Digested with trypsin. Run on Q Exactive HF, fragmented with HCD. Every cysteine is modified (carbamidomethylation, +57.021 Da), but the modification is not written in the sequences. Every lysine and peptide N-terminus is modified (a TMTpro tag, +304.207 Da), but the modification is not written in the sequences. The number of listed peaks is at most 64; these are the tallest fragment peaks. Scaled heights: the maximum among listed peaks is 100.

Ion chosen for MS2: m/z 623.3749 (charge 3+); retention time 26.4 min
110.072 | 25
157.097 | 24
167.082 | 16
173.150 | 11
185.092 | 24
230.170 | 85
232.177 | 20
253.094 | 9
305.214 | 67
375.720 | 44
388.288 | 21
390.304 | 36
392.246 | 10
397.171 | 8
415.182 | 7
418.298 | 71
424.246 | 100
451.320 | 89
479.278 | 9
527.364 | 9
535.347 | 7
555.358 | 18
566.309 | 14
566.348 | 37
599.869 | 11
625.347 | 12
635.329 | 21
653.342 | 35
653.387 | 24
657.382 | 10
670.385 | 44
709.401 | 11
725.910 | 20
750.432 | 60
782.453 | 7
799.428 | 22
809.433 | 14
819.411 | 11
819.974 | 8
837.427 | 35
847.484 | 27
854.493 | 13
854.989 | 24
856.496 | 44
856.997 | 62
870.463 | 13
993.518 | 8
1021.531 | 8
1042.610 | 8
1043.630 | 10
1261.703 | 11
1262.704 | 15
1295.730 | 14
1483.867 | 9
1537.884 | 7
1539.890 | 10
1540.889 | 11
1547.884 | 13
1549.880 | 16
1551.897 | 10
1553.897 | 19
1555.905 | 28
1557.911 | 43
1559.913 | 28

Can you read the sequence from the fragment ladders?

The precursor sits at m/z 623.3749 with charge 3+, so the neutral mass is 1867.103 Da.

Take a proton (1.007) as the start and read the b series from the N-terminus:
b1 418.298: +417.291 = L/I with the terminal +304.21
b2 555.358: +137.060 = H
b3 670.385: +115.027 = D
b4 799.428: +129.043 = E
b5 870.463: +71.035 = A
Gap between the last b ion and the whole peptide (MH+, less water): 979.64 = an unread stretch

Together the steps give LHDEA(979.64 Da), with each open stretch written as its mass. Mass does not tell L from I, so L stands for either.

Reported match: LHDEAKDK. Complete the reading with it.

979.64 Da is K[TMTpro]DK[TMTpro], whose residues add up to 979.631.
Its calculated mass is 1867.098 Da, and the precursor gives 1867.103.

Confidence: secure
Matched peaks:
451.320: y1
566.348: y2
535.347: y4(2+)
599.869: y5(2+)
657.382: y6(2+)
725.910: y7(2+)
418.298: b1
555.358: b2
670.385: b3
799.428: b4
870.463: b5
709.401: b7(2+)
390.304: a1
527.364: a2
110.072: Imm-H
305.214: cleaved tag